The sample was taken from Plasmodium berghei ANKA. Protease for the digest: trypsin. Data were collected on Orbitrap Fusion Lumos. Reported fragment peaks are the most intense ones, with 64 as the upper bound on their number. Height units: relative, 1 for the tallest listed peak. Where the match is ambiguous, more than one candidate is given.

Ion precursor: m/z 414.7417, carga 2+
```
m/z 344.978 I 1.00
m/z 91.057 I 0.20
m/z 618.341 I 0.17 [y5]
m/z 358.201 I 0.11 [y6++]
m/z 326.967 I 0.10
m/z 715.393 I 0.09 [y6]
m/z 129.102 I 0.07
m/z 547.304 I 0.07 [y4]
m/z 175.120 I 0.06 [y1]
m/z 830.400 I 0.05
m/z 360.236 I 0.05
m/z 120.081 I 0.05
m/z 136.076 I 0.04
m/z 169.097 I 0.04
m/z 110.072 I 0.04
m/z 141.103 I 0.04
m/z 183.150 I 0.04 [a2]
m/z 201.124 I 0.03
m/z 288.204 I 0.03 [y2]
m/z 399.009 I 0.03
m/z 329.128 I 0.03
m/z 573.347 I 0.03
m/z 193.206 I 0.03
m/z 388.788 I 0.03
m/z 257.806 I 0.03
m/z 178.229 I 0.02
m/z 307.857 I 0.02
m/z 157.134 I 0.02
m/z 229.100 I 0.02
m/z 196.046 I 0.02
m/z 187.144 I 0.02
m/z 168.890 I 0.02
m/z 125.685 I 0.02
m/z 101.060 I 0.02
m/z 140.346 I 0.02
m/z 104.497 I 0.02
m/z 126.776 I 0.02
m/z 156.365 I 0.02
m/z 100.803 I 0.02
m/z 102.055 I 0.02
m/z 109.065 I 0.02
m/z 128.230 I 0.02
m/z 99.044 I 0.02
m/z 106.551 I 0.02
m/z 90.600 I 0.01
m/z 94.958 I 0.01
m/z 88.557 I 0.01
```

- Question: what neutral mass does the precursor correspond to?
  The expression (m/z − 1.00728) × 2 evaluates to 827.469 Da.

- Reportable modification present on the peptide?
  Yes, list carbamidomethylation on C4.

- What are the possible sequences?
  * IPAC[+57.0215]VIR	near certain

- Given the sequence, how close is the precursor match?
  We calculate m/z 414.7416, so the error is +0.1 ppm.